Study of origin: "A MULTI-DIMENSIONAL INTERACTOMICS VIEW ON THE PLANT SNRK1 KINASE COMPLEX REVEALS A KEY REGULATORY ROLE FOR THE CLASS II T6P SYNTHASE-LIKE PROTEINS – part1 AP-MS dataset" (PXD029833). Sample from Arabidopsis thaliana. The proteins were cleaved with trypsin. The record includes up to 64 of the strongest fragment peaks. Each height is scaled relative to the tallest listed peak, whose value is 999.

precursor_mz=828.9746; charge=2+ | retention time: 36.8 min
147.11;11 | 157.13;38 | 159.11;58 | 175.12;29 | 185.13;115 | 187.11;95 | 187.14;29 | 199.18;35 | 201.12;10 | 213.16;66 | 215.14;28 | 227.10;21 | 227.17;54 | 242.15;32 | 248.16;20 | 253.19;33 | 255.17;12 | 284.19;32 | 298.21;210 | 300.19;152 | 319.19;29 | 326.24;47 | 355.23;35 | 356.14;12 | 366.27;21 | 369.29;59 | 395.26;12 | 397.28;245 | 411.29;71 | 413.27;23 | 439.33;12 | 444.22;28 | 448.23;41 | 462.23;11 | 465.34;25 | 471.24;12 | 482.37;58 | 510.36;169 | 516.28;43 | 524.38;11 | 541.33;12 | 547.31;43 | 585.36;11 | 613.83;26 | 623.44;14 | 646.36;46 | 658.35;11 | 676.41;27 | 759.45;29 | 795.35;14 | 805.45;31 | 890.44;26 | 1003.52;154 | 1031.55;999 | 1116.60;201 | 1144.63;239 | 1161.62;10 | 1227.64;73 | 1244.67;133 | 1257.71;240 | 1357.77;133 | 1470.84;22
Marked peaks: 147.11 = y1 +K, 248.16 = y2 +T, 319.19 = y3 +A, 448.23 = y4 +E, 547.31 = y5 +V, 759.45 = y7 +LV, 1003.52 = y9 +DE, 1116.60 = y10 +I, 1244.67 = y11 +Q, 1357.77 = y12 +L, 1470.84 = y13 +L, 187.11 = b2 +SV, 300.19 = b3 +L, 413.27 = b4 +L, 541.33 = b5 +Q, 1227.64 = y11-NH3, 613.83 = y11-H2O^2, 395.26 = b4-H2O, 159.11 = a2, 326.24 = int(VLL), 355.23 = int(LLQ), 471.24 = int(IDEL)
Putative peptide: SVLLQIDELVVEATK
Match confidence: 99%
Explained intensity: 30%
Backbone bonds with an ion: 11 of 14
Neutral mass: 1655.935 Da
Order taken from the database: S1-V2, D7-E8, L9-V10
Apparently also in the isolation window: ALLVLIPEELQFIR (2+, m/z 827.50): 175.12 = y1, 185.13 = b2, 298.21 = b3, 397.28 = b4, 510.36 = b5, 623.44 = b6, 676.41 = y5, 805.45 = y6, 1031.55 = y8, 1144.63 = y9, 1257.71 = y10